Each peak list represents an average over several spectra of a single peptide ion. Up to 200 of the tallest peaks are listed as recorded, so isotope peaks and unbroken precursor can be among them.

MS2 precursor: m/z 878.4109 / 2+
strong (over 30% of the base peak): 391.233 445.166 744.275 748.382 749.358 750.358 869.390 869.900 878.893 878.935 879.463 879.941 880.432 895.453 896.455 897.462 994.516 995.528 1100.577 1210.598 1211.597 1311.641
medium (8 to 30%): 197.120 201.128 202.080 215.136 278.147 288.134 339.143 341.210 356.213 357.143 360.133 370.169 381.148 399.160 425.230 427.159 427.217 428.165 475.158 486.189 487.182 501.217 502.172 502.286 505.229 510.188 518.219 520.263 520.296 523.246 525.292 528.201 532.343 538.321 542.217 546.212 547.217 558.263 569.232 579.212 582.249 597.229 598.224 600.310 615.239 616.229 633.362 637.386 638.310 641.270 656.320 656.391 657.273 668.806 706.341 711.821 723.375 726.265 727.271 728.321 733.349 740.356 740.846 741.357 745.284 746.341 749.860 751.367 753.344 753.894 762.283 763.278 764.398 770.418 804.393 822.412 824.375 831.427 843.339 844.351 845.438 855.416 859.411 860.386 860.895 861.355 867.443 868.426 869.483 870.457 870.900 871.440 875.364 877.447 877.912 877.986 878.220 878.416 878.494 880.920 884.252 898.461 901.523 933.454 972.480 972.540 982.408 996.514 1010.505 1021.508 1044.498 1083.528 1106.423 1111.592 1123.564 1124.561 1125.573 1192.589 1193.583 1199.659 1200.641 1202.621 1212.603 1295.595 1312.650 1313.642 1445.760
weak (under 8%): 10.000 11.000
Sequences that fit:
- EEWTSEVFDLELMK [99%]
Elemental formula: C79H118N16O27S
Matched intensity: 45%
Backbone bonds with an ion: 11 of 13
Order not fixed by the main ion series: M13-K14
Peak labels: 278.15 y2, 288.13 int(WT), 356.21 int(LEL), 391.23 y3, 427.16 b3-H2O, 428.17 b3-H2O 13C, 445.17 b3, 505.23 int(FDLE), 518.22 a4, 520.26 y4, 528.20 b4-H2O, 546.21 b4, 615.24 b5-H2O, 633.36 y5, 656.32 y11^2, 740.36 y12-H2O^2, 740.85 y12-NH3^2, 741.36 y12-NH3^2 13C, 744.28 b6-H2O, 745.28 b6-H2O 13C, 748.38 y6, 749.36 y12^2, 749.86 y12^2 13C, 750.36 y12^2 13C2, 762.28 b6, 843.34 b7-H2O, 844.35 b7-H2O 13C, 861.36 b7, 869.39 p-H2O^2, 869.90 p-H2O^2 13C, 895.45 y7, 896.46 y7 13C, 897.46 y7 13C2, 898.46 y7 13C3, 994.52 y8, 995.53 y8 13C, 1123.56 y9, 1124.56 y9 13C, 1125.57 y9 13C2, 1192.59 y10-H2O, 1193.58 y10-NH3, 1210.60 y10, 1311.64 y11, 1312.65 y11 13C, 1313.64 y11 13C2

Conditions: The sample was obtained from Zea mays. MS/MS fragmentation: CID.